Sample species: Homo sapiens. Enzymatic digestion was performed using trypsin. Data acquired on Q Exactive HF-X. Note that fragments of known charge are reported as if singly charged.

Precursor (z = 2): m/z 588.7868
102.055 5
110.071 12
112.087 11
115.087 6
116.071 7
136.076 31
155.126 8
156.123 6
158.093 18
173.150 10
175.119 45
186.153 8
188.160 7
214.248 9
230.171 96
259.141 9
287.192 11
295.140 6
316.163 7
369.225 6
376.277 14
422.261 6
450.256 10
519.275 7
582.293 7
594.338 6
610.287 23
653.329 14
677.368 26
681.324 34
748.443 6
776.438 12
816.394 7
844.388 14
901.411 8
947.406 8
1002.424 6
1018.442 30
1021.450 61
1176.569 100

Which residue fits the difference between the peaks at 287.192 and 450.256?
gap=163.064; residue=tyrosine (Y); residue mass=163.063

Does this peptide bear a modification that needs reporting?
Yes, this peptide carries a TMT 6/10/11-plex tag on the N-terminus and carbamidomethylation on C3.

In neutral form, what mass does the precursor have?
By the relation M = (m/z − 1.00728) × 2, M is 1175.559 Da.

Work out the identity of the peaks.
y1 +R at 175.12; b1 +[TMT6plex]-G at 287.19; b2 +Y at 450.26; b3 +C[Carbamidomethyl] at 610.29; b4 +A at 681.32; b5 +Y at 844.39; b6 +G at 901.41; y1-NH3 at 158.09; y2-NH3 at 259.14; y3-NH3 at 316.16; a2 at 422.26; a3 at 582.29; a4 at 653.33; a5 at 816.39; precursor at 1176.57; R-NH3 immonium at 112.09; Y immonium at 136.08; whole tag at 230.17

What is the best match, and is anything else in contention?
1. [TMT6plex]-GYC[Carbamidomethyl]AYGTR (prob. 0.99)